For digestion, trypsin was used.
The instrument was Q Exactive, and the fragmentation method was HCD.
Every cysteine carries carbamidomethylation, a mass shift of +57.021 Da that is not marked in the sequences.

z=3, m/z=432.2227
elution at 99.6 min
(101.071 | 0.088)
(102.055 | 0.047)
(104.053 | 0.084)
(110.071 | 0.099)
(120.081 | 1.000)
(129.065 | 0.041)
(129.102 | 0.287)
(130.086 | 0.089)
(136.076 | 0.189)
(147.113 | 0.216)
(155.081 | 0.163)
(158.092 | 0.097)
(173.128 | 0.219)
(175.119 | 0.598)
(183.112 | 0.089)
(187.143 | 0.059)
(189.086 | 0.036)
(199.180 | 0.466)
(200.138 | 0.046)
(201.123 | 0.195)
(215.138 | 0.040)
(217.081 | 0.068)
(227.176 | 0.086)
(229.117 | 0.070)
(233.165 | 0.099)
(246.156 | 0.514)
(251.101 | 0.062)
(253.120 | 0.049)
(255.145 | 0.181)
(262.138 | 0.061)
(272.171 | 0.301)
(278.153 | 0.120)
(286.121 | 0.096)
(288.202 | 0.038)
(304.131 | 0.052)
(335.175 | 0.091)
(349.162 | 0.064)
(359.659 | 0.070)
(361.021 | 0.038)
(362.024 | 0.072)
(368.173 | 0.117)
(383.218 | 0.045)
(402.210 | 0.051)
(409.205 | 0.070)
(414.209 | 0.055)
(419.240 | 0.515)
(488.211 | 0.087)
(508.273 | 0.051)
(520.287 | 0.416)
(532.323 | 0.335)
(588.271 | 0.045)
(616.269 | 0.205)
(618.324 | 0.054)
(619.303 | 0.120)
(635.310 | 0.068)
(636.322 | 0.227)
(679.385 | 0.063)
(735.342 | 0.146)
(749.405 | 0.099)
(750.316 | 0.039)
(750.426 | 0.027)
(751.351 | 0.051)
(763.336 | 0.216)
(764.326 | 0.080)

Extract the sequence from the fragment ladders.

Neutral mass 1293.646 Da (precursor m/z 432.2227, 3+).

y ladder as read from the C-terminus, with water plus a proton (19.018) as the base:
y1 175.119: +156.101 = R
y2 272.171: +97.052 = P
y3 419.240: +147.069 = F
y4 532.323: +113.083 = L/I
From the end of the y ladder to the whole peptide (MH+): 762.33 = an unread stretch

Start at 1.007 (a proton) and follow the b series from the N-terminus:
b2 217.081: +216.074 = a gap that fits D + T, or E + S (order open)
b4 488.211: +271.130 = a gap that fits D + R (order open)
b5 616.269: +128.058 = Q
b6 763.336: +147.067 = F

What the steps support is <gap 216.074><gap 271.130>QFLFPR; they leave the rest open. Mass does not tell L from I, so L stands for either.

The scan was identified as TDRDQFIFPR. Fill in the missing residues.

TD accounts for the 216.074 gap (calc. 216.075).
RD accounts for the 271.130 gap (calc. 271.128).
The peptide's calculated mass is 1293.647 Da.

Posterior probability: 0.99
Peaks accounted for: 175.119 -> y1; 272.171 -> y2; 419.240 -> y3; 532.323 -> y4; 217.081 -> b2; 488.211 -> b4; 616.269 -> b5; 763.336 -> b6; 158.092 -> y1-NH3; 255.145 -> y2-NH3; 402.210 -> y3-NH3; 189.086 -> a2; 588.271 -> a5; 735.342 -> a6; 101.071 -> immonium Q; 120.081 -> immonium F